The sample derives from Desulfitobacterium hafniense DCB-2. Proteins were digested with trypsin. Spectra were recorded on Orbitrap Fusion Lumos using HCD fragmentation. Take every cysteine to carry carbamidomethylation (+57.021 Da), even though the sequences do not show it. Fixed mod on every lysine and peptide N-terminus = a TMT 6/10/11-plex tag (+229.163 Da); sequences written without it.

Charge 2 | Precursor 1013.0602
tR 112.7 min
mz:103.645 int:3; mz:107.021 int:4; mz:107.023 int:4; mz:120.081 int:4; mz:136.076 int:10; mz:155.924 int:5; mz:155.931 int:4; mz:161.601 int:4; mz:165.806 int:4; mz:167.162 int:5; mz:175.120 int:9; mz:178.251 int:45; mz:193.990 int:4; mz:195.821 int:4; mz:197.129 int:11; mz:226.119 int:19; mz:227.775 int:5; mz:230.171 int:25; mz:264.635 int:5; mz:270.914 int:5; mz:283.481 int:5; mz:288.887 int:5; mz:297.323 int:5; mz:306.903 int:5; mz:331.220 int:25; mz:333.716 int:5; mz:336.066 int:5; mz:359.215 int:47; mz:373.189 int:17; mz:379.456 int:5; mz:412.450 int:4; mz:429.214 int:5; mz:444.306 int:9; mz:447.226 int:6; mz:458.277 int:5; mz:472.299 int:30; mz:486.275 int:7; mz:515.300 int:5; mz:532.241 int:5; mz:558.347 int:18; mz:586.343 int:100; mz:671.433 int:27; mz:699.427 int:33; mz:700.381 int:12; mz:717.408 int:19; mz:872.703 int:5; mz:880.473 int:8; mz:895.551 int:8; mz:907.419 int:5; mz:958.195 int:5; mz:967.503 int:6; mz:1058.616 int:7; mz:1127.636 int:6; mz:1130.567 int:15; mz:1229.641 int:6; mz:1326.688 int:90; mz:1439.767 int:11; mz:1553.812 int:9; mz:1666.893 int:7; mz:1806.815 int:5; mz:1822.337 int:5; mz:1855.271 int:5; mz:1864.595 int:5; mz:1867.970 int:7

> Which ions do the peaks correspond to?
175.12  y1 +R
717.41  y6
880.47  y7 +Y
967.50  y8 +S
1130.57  y9 +Y
1229.64  y10 +V
1326.69  y11 +P
1439.77  y12 +I
1553.81  y13 +N
1666.89  y14 +L
359.22  b1 +E
472.30  b2 +L
586.34  b3 +N
699.43  b4 +I
895.55  b6 +PV
1058.62  b7 +Y
700.38  y6-NH3
1127.64  b8-H2O
331.22  a1
444.31  a2
558.35  a3
671.43  a4
197.13  int PV
226.12  int PQ
373.19  int PQF
447.23  int PVYS
486.28  int PQFL
120.08  F immonium
136.08  Y immonium
230.17  whole tag

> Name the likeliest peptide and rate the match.
ELNIPVYSYPQFLGR
Confidence: 99%